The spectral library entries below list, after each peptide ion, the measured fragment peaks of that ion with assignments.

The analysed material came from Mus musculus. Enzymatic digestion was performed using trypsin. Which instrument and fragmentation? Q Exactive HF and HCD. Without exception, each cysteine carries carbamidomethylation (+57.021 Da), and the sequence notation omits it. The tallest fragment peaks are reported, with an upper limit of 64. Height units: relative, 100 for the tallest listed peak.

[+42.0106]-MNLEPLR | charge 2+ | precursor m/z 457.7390
[120.080,75]
[129.102,45]
[130.065,30]
[130.086,28]
[132.080,5]
[136.075,42]
[146.063,46] "a1"
[147.112,46]
[155.118,7]
[157.133,5]
[158.093,13] "y1-NH3"
[159.090,14]
[169.096,5]
[174.058,60] "b1"
[175.118,77] "y1"
[183.113,8]
[183.148,9]
[187.085,6]
[199.180,7]
[200.138,25]
[201.122,23]
[211.106,6]
[211.143,5]
[215.138,15]
[217.082,5]
[228.134,17]
[229.117,6]
[230.113,5]
[242.149,23]
[244.163,21]
[246.154,39]
[246.180,20]
[252.111,4]
[253.094,5]
[255.144,5]
[270.123,27]
[271.176,5] "y2-NH3"
[272.169,8]
[284.174,16]
[288.100,28] "b2"
[304.982,10]
[325.211,17]
[357.213,9]
[361.182,9]
[368.228,21] "y3-NH3"
[371.189,8]
[371.237,5]
[375.221,6]
[385.254,100] "y3"
[426.245,6]
[467.182,4]
[485.268,6]
[486.256,19]
[496.286,19] "y4-H2O"
[503.279,8]
[514.296,47] "y4"
[565.277,7]
[566.251,6]
[616.360,7]
[627.380,21] "y5"
[628.397,5]
[678.356,6]
[724.395,15] "y6-NH3"
[741.423,28] "y6"
Estimated probability: 99%

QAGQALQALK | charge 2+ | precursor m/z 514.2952
[120.080,21]
[129.065,7]
[129.102,100] "y1-H2O"
[130.086,33] "y1-NH3"
[136.075,29]
[147.112,67] "y1"
[154.098,7]
[155.081,25]
[157.133,12]
[158.092,7]
[166.060,6]
[169.133,6]
[171.112,17]
[172.107,13] "a2"
[175.118,41]
[182.091,6] "b2-H2O"
[183.076,18] "b2-NH3"
[183.149,5]
[186.087,20]
[197.126,5]
[200.102,14] "b2"
[201.123,5]
[212.103,6]
[213.086,5]
[223.508,4]
[223.532,7]
[225.159,7]
[227.176,5]
[228.170,12]
[230.112,29]
[242.186,5] "y2-H2O"
[244.163,4]
[246.180,48]
[255.133,14]
[256.165,6]
[257.124,18] "b3"
[260.196,15] "y2"
[270.180,58]
[301.148,25]
[313.185,13] "internal QAL"
[331.231,12] "y3"
[341.253,15]
[369.250,10]
[402.269,12]
[422.706,7]
[438.204,5] "b5-H2O"
[439.191,7] "b5-NH3"
[442.269,7] "y4-NH3"
[459.287,6] "y4"
[551.290,6] "b6-H2O"
[572.368,10] "y5"
[592.315,7]
[616.336,43]
[630.281,5]
[643.411,13] "y6"
[679.349,6] "b7-H2O"
[707.340,26]
[729.425,5]
[750.392,11] "b8-H2O"
[800.463,16]
[827.475,6]
[828.487,16] "y8"
[844.399,4]
[899.533,5] "y9"
Estimated probability: 99%

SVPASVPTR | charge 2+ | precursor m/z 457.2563
[120.081,14]
[129.102,71]
[130.086,41]
[136.075,49]
[141.102,64]
[143.080,3]
[143.117,9]
[147.112,42]
[157.060,8]
[157.096,4]
[158.092,11] "y1-NH3"
[159.112,77] "a2"
[159.127,4]
[169.096,48] "b2-H2O"
[169.133,4] "internal VP-CO"
[171.112,4]
[173.128,12]
[175.118,54] "y1"
[183.149,7]
[185.055,7]
[185.091,7]
[187.107,10] "b2"
[197.128,4] "internal VP"
[198.086,7]
[202.081,10]
[223.958,4]
[238.118,10] "internal PAS-H2O"
[249.097,4]
[251.149,11]
[256.128,19] "internal PAS"
[271.176,4]
[308.170,8]
[309.190,7]
[309.653,4]
[310.175,14]
[337.187,8] "b4-H2O"
[355.197,13] "b4"
[355.704,4]
[356.192,21] "y3-NH3"
[358.171,5]
[364.205,33] "y7^2"
[373.218,52] "y3"
[379.171,16]
[385.217,8]
[393.191,7]
[440.231,7]
[445.274,4]
[464.258,9]
[472.284,11] "y4"
[492.252,31]
[511.272,12]
[516.312,11]
[529.302,8]
[540.256,17]
[559.317,100] "y5"
[596.387,4]
[605.338,16]
[618.299,10]
[627.287,10]
[630.354,88] "y6"
[679.367,4]
[714.320,17]
[715.353,12]
[727.406,68] "y7"
Estimated probability: 99%

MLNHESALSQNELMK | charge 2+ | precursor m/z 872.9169
[120.080,8]
[129.102,10] "y1-H2O"
[130.086,6] "y1-NH3"
[136.075,10]
[147.112,13] "y1"
[157.108,4]
[158.092,16]
[175.118,53]
[207.112,22]
[217.135,9] "a2"
[218.093,10]
[218.120,8]
[229.117,4]
[235.081,3]
[235.106,36]
[244.091,4]
[245.131,4] "b2"
[252.108,2]
[263.137,4]
[278.151,10] "y2"
[294.180,6]
[298.211,4]
[300.153,5]
[304.977,2]
[305.160,14]
[316.145,5]
[317.147,5]
[322.186,7]
[332.121,6]
[348.190,5]
[392.189,13]
[409.217,100]
[413.237,4]
[425.219,6]
[463.217,5]
[464.220,6]
[468.237,7] "a4"
[496.232,4] "b4"
[507.216,10]
[508.220,14]
[524.245,2]
[525.249,5]
[540.244,6]
[550.245,2]
[551.248,6]
[611.288,7]
[621.305,7]
[625.272,9] "b5"
[652.306,4]
[677.800,4] "b12^2"
[693.837,4] "y12^2"
[712.297,2] "b6"
[783.337,6] "b7"
[830.409,5]
[842.411,5]
[849.403,7] "y7"
[854.412,20]
[855.399,26]
[896.420,7] "b8"
[1111.514,2] "b10"
[1120.559,12] "y10"
[1249.601,10] "y11"
[1354.587,5] "b12"
[1386.647,2] "y12"
Estimated probability: 99%